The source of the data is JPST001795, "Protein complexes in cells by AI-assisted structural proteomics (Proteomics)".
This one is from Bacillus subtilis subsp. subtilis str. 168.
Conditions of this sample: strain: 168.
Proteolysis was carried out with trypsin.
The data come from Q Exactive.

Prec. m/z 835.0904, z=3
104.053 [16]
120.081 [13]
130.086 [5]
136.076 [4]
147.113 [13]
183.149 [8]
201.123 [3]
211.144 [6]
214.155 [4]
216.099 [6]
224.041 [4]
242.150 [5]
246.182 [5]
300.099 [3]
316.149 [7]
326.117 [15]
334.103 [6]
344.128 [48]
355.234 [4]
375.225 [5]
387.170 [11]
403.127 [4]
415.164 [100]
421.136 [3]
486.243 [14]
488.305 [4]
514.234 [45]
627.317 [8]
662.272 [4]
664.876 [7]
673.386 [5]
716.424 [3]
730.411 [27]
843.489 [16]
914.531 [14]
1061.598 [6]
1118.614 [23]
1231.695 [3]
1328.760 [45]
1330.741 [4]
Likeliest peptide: [Gln->pyro-Glu]-QTMAVISDMSQPLGFAIGNALEVK, secure
Molecular formula: C110H179N27O35S2 | Error: -0.2 ppm | Backbone bonds with an ion: 16 of 23 | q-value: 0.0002 | Protein: Pyrimidine-nucleoside phosphorylase (pdp, P39142) | Residues: 231-254 | Species: Bacillus subtilis | Precursor neutral mass: 2502.249 Da
Explained peaks:
104.053 [16] (imm M)
120.081 [13] (imm F)
130.086 [5] (y1-17)
136.076 [4] (unassigned)
147.113 [13] (y1)
183.149 [8] (int(PL-28))
201.123 [3] (int(IS))
211.144 [6] (int(PL))
214.155 [4] (unassigned)
216.099 [6] (int(SQ))
224.041 [4] (unassigned)
242.150 [5] (int(AIG))
246.182 [5] (y2)
300.099 [3] (unassigned)
316.149 [7] (int(ISD))
326.117 [15] (b3-18)
334.103 [6] (unassigned)
344.128 [48] (b3)
355.234 [4] (unassigned)
375.225 [5] (y3)
387.170 [11] (a4)
403.127 [4] (unassigned)
415.164 [100] (b4)
421.136 [3] (int(SDMS))
486.243 [14] (unassigned)
488.305 [4] (y4)
514.234 [45] (b5)
627.317 [8] (b6)
662.272 [4] (unassigned)
664.876 [7] (y13^2)
673.386 [5] (y6)
716.424 [3] (unassigned)
730.411 [27] (y7)
843.489 [16] (y8)
914.531 [14] (y9)
1061.598 [6] (y10)
1118.614 [23] (y11)
1231.695 [3] (y12)
1328.760 [45] (y13)
1330.741 [4] (unassigned)